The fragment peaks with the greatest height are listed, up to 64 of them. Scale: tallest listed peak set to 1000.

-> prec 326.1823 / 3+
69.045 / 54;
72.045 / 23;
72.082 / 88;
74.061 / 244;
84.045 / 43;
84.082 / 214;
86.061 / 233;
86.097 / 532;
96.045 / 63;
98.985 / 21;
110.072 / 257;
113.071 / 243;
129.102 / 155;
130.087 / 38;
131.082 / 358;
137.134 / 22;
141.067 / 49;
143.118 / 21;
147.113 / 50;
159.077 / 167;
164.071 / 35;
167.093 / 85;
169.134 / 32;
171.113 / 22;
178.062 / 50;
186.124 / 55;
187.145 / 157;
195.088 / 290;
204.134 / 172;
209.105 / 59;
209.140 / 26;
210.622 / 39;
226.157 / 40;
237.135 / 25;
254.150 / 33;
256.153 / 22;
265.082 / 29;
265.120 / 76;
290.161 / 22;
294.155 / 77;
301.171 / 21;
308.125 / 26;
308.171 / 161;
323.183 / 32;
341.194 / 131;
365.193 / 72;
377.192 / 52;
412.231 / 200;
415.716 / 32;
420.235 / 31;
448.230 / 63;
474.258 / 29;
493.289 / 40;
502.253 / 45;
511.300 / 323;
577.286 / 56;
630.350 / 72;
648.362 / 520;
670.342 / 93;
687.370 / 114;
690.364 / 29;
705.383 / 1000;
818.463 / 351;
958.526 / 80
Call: GTIGHVAHGK
Conf.: 99%
Mods: none; Formula: C42H69N15O12; Calculated mass: 975.5250 Da; Backbone bonds with an ion: 8 of 9; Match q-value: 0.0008; Residues the ladder does not order: G1-T2
Annotation: immonium V at 72.082; y1^2 at 74.061; immonium K-NH3 at 84.082; immonium L/I at 86.097; immonium H at 110.072; y1-H2O at 129.102; y1-NH3 at 130.087; a2 at 131.082; b2-H2O at 141.067; int(IG-CO) at 143.118; y1 at 147.113; b2 at 159.077; int(GH-CO) at 167.093; int(IG) at 171.113; y2-H2O at 186.124; int(GH) at 195.088; y2 at 204.134; int(AH) at 209.105; int(HV-CO) at 209.140; int(HV) at 237.135; b3-H2O at 254.150; y5^2 at 256.153; int(GHV) at 294.155; int(IGH) at 308.171; y3-H2O at 323.183; y3 at 341.194; int(GHVA) at 365.193; y4 at 412.231; b9^2 at 415.716; b5-H2O at 448.230; y5 at 511.300; y6 at 648.362; y7 at 705.383; y8 at 818.463

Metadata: Species of origin: Homo sapiens. The sample: extract: MHC class I immunoprecipitated peptides. The analysis was done without digesting the sample with a protease. MS instrument: orbitrap.